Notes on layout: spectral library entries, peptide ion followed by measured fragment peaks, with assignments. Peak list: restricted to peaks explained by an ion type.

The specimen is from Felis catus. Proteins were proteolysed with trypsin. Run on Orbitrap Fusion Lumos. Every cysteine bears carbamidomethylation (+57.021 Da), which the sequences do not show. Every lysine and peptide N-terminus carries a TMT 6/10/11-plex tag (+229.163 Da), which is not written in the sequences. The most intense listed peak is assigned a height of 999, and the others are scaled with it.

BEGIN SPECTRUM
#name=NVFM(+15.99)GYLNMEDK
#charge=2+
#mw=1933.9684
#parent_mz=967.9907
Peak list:
120.080 <78> imm(F)
230.169 <710> cleaved tag
344.212 <252> b1
376.275 <597> y1
415.285 <303> a2
443.280 <249> b2
491.299 <146> y2
562.353 <257> a3
590.348 <211> b3
730.410 <141> b5-CH4SO
751.380 <117> y4
935.990 <999> parent-CH4SO 2+
1281.624 <140> y9-CH4SO
END SPECTRUM
Confidence: firm, 99%

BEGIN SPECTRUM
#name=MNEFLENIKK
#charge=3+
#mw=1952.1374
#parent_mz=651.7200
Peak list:
120.080 <277> imm(F)
230.169 <999> cleaved tag
333.214 <75> a1
361.209 <130> b1
376.274 <580> y1
472.318 <78> y4-NH3 2+
475.253 <70> b2
480.832 <121> y4 2+
576.298 <74> a3
604.293 <227> b3
646.041 <241> parent-NH3 3+
675.429 <229> y7 2+
733.532 <164> y2
751.359 <185> b4
789.438 <124> b9 2+
796.972 <296> y9 2+
864.443 <164> b5
960.656 <91> y4
993.488 <95> b6
1107.529 <187> b7
END SPECTRUM
Confidence: firm, 99%

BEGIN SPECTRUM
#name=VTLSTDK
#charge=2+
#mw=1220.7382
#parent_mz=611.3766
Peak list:
230.170 <999> cleaved tag
301.243 <277> a1
329.238 <427> b1
376.275 <860> y1
430.286 <250> b2
491.302 <92> y2
515.374 <56> a3
543.370 <201> b3
592.350 <139> y3
602.372 <152> parent-H2O 2+
630.402 <149> b4
679.383 <367> y4
792.467 <137> y5
846.476 <521> b6
893.513 <653> y6
END SPECTRUM
Confidence: firm, 99%

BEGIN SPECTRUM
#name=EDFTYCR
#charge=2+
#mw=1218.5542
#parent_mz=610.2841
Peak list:
112.087 <78> imm(R-NH3)
133.043 <191> imm(C(cam))
136.075 <230> imm(Y)
158.092 <91> y1-NH3
175.118 <389> y1
230.170 <999> cleaved tag
318.122 <247> y2-NH3
359.212 <135> b1
474.239 <544> b2
498.212 <73> y3
621.307 <223> b3
694.358 <115> a4
704.343 <124> b4-H2O
722.355 <558> b4
746.328 <598> y5
857.419 <152> a5
861.357 <179> y6
867.405 <103> b5-H2O
885.418 <240> b5
END SPECTRUM
Confidence: firm, 99%

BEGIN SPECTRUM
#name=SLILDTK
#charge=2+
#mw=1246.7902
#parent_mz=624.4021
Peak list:
230.169 <807> cleaved tag
289.206 <88> a1
317.201 <322> b1
376.275 <310> y1
402.290 <99> a2
430.285 <566> b2
477.322 <999> y2
515.374 <112> a3
543.369 <632> b3
592.349 <300> y3
615.396 <238> parent-H2O 2+
656.452 <235> b4
705.433 <511> y4
771.479 <888> b5
818.516 <311> y5
872.525 <128> b6
931.600 <211> y6
END SPECTRUM
Confidence: firm, 99%